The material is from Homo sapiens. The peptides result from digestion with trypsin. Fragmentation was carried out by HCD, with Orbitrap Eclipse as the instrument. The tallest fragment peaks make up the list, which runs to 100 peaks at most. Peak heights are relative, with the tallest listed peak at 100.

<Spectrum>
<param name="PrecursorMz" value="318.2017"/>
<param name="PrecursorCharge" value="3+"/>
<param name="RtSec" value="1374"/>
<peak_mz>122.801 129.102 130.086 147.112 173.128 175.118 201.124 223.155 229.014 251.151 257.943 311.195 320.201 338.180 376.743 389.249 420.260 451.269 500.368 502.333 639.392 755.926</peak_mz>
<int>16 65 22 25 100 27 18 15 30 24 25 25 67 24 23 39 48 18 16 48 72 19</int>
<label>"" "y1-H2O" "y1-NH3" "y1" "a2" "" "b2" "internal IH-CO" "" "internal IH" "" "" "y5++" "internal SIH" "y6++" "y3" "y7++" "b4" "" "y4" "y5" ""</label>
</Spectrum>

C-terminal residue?
K, lysine.

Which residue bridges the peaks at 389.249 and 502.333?
It works out to 113.084, which fits leucine or isoleucine (L/I) (residue mass 113.084).

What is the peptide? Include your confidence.
LSIHINKK 0.99

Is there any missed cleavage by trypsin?
1 altogether: after K7.

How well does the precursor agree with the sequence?
The m/z calculates to 318.2028, so the error is -3.4 ppm.

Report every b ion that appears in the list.
b2 and b4.